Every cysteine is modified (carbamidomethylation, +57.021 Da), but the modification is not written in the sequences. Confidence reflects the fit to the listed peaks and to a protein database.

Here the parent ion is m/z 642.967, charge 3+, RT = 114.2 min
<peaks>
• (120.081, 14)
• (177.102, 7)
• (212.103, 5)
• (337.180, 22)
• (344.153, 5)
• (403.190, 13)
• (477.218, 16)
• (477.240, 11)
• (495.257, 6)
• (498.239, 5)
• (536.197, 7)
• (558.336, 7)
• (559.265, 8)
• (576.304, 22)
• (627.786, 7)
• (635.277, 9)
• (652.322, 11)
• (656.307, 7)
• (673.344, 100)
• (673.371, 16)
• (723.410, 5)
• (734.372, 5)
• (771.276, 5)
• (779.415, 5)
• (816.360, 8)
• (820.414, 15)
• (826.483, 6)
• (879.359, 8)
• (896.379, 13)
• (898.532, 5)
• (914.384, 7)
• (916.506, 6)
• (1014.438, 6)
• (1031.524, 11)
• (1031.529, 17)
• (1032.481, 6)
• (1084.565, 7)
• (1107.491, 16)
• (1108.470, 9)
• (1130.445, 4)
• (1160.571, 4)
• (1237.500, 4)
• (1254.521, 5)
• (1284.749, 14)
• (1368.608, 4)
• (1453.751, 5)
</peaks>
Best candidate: GFSFNVDEPNFPVGNMR
Probability correct: 90%
Modifications: none | Calculated mass: 1925.8730 Da | Protein match: Sodium/potassium-transporting ATPase subunit alpha (D915_004496, A0A4E0RTP8) | Position in protein: 563-579 | Protein's organism: Fasciola hepatica | Observed mass: 1925.879 Da
Assigned peaks:
- y6, 673.344
- y6(2+), 337.180
- y4, 477.218
- b10, 1107.491
- y7, 820.414
- immonium F, 120.081
- b8, 896.379
- y9, 1031.524
- b6-NH3, 635.277
- y5-NH3, 559.265
- b8-NH3, 879.359
- a2, 177.102
- y6-NH3, 656.307
- int(PN), 212.103
- b11, 1254.521
- y10, 1160.571
- b11-NH3, 1237.500

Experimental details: This sample is of Fasciola hepatica origin. The sample: material: extracellular vesicles from excretory-secretory products; time: adult stage, 5 h culture; extract: gravity flow dialysis isolation. Enzyme: trypsin.